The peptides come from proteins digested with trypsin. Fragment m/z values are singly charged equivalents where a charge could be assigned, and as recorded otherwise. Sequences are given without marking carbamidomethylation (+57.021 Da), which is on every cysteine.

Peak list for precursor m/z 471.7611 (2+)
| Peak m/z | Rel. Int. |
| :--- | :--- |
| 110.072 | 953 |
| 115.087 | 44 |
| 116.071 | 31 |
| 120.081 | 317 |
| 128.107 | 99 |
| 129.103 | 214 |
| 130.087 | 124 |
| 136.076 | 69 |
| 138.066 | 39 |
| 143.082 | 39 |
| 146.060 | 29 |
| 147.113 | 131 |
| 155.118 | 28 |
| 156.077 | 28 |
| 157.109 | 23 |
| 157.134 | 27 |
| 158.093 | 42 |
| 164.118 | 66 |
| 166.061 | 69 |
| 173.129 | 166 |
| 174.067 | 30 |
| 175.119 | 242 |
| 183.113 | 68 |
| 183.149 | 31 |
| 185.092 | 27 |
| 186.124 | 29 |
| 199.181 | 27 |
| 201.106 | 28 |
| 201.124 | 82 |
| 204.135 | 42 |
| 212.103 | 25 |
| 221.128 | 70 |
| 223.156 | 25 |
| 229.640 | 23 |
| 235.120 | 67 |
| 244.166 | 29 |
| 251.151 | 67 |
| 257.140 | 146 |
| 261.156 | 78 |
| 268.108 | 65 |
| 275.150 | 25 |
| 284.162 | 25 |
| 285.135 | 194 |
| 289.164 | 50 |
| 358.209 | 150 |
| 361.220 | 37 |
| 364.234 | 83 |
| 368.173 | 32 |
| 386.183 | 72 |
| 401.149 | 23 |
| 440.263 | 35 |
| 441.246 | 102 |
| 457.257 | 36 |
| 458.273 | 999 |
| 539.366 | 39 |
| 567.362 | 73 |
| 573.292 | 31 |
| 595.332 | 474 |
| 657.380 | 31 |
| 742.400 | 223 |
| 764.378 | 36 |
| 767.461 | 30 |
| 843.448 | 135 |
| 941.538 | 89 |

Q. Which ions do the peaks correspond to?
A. immonium H at 110.07 | immonium F at 120.08 | y1-H2O at 157.11 | y1-NH3 at 158.09 | a2 at 173.13 | y1 at 175.12 | b2-H2O at 183.11 | int PS at 185.09 | b2 at 201.12 | y4-NH3^2 at 221.13 | y4^2 at 229.64 | int HP at 235.12 | int FH-CO at 257.14 | int PSV at 284.16 | int FH at 285.14 | y5-H2O^2 at 289.16 | y3 at 361.22 | int TFH-H2O at 368.17 | int TFH at 386.18 | y4-H2O at 440.26 | y4-NH3 at 441.25 | y4 at 458.27 | y5 at 595.33 | y6 at 742.40 | y7 at 843.45

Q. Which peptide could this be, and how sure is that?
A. VTFHPSVR
Est. probability: 0.99

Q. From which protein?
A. Structural maintenance of chromosomes protein (LOC118275639, A0A9R0DDT6, Spodoptera frugiperda), residues 636 to 643.